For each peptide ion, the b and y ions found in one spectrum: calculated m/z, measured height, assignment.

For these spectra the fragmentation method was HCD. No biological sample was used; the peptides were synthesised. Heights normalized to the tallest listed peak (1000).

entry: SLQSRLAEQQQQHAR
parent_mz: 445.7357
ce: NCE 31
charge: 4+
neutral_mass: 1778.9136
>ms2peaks
pk 175.119 220 [y1]
pk 192.111 80 [y3^2+]
pk 201.123 310 [b2]
pk 246.156 210 [y2]
pk 256.140 30 [y4^2+]
pk 383.215 420 [y3]
pk 448.228 90 [y7^2+]
pk 484.587 290 [y12^3+]
pk 511.274 520 [y4]
pk 512.750 30 [y8^2+]
pk 527.273 1000 [y13^3+]
pk 548.268 50 [y9^2+]
pk 564.968 80 [y14^3+]
pk 572.315 30 [b5]
pk 604.810 30 [y10^2+]
pk 639.332 470 [y5]
pk 726.377 100 [y12^2+]
pk 767.391 250 [y6]
pk 790.406 20 [y13^2+]
pk 895.449 20 [y7]

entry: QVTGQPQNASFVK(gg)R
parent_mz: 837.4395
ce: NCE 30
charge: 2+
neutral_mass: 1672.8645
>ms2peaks
pk 175.119 70 [y1]
pk 228.134 120 [b2]
pk 329.182 30 [b3]
pk 386.203 60 [b4]
pk 417.257 50 [y2]
pk 468.257 20 [y7^2+]
pk 514.262 60 [b5]
pk 516.325 20 [y3]
pk 580.812 280 [y9^2+]
pk 663.394 40 [y4]
pk 723.876 30 [y12^2+]
pk 750.426 120 [y5]
pk 821.463 90 [y6]
pk 935.506 130 [y7]
pk 1063.564 50 [y8]
pk 1160.617 1000 [y9]
pk 1288.676 20 [y10]
pk 1345.697 90 [y11]
pk 1446.745 120 [y12]

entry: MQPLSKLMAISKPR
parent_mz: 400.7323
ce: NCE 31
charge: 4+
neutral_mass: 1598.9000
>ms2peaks
pk 136.589 10 [y2^2+]
pk 175.119 190 [y1]
pk 244.153 60 [y4^2+]
pk 260.106 200 [b2]
pk 272.172 330 [y2]
pk 300.695 100 [y5^2+]
pk 336.214 100 [y6^2+]
pk 348.551 10 [y9^3+]
pk 357.159 10 [b3]
pk 377.562 20 [y10^3+]
pk 400.267 200 [y3]
pk 401.734 140 [y7^2+]
pk 415.257 20 [y11^3+]
pk 447.608 340 [y12^3+]
pk 458.276 70 [y8^2+]
pk 487.299 1000 [y4]
pk 522.323 90 [y9^2+]
pk 565.839 260 [y10^2+]
pk 600.383 330 [y5]
pk 622.381 190 [y11^2+]
pk 671.420 430 [y6]
pk 802.460 240 [y7]
pk 915.544 130 [y8]

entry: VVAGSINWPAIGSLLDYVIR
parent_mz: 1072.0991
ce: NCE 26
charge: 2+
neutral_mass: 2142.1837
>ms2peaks
pk 175.119 77 [y1]
pk 288.203 38 [y2]
pk 527.319 38 [b6]
pk 550.335 77 [y4]
pk 641.362 115 [b7]
pk 658.882 38 [y12^2+]
pk 665.362 77 [y5]
pk 778.446 77 [y6]
pk 827.441 308 [b8]
pk 937.512 38 [y17^2+]
pk 973.031 115 [y18^2+]
pk 978.562 38 [y8]
pk 995.531 38 [b10]
pk 1035.583 385 [y9]
pk 1108.615 77 [b11]
pk 1148.667 38 [y10]
pk 1316.757 1000 [y12]
pk 1502.837 115 [y13]
pk 1616.880 115 [y14]

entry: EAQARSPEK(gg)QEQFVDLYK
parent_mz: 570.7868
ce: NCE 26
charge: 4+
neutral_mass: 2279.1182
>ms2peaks
pk 147.113 110 [y1]
pk 201.087 50 [b2]
pk 310.176 180 [y2]
pk 319.181 70 [y5^2+]
pk 329.146 30 [b3]
pk 392.716 90 [y6^2+]
pk 423.260 170 [y3]
pk 456.745 40 [y7^2+]
pk 456.888 20 [b11^3+]
pk 538.287 1000 [y4]
pk 556.284 40 [b5]
pk 585.295 60 [y9^2+]
pk 620.307 30 [b10^2+]
pk 627.655 100 [y14^3+]
pk 637.356 760 [y5]
pk 651.334 380 [y15^3+]
pk 684.829 170 [b11^2+]
pk 694.020 250 [y16^3+]
pk 706.364 130 [y10^2+]
pk 717.699 50 [y17^3+]
pk 784.424 840 [y6]
pk 819.412 180 [y12^2+]
pk 822.392 40 [b13^2+]
pk 862.928 30 [y13^2+]
pk 869.411 40 [b8]
pk 912.483 140 [y7]
pk 1041.525 90 [y8]
pk 1169.584 20 [y9]

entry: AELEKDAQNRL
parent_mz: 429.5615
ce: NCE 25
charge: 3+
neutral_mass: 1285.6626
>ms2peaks
pk 201.087 210 [b2]
pk 402.246 50 [y3]
pk 422.735 180 [y7^2+]
pk 487.257 220 [y8^2+]
pk 530.305 40 [y4]
pk 543.799 1000 [y9^2+]
pk 601.342 50 [y5]
pk 608.320 210 [y10^2+]
pk 716.369 110 [y6]
pk 844.464 60 [y7]
pk 973.506 10 [y8]

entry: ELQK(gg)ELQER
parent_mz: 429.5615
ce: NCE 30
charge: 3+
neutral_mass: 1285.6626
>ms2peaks
pk 175.119 290 [y1]
pk 243.134 60 [b2]
pk 273.156 30 [y4^2+]
pk 304.162 280 [y2]
pk 371.193 50 [b3]
pk 432.220 1000 [y3]
pk 458.746 130 [y6^2+]
pk 545.304 650 [y4]
pk 674.347 380 [y5]
pk 916.485 30 [y6]